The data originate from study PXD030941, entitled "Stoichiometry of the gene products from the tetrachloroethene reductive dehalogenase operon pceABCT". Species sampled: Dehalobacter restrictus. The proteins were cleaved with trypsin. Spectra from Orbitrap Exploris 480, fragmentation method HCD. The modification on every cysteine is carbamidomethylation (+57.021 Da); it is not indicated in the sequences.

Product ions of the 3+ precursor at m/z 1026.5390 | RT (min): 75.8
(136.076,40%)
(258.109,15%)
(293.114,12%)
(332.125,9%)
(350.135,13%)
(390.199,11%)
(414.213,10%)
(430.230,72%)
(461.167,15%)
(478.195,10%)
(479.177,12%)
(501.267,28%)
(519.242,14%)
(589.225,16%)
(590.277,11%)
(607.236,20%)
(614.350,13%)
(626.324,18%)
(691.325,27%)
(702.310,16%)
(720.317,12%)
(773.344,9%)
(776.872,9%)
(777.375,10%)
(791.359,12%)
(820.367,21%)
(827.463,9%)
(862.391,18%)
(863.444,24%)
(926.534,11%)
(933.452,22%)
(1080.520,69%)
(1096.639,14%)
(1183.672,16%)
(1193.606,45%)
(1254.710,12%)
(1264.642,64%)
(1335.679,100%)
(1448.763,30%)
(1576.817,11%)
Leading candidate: GIRIEYMPESYNVASLASGLVNVLAPGEK
Confidence in the match: 0.90
Molecular formula: C137H221N35O43S; Error: +1.6 ppm; Backbone bonds with an ion: 10 of 28; Protein's organism: Dehalobacter restrictus; Measured neutral mass: 3076.595 Da; Order not fixed by the main ion series: G1-M7, P8-V13, A14-L16, G19-L20, N22-V23, P26-K29
Annotation: {"y4": 430.230, "y5": 501.267, "y6": 614.350, "y8": 827.463, "y9": 926.534, "y11": 1096.639, "y12": 1183.672, "y13": 1254.710, "b7": 863.444, "b13^2": 776.872, "imm Y": 136.076, "b13^2 M+1": 777.375}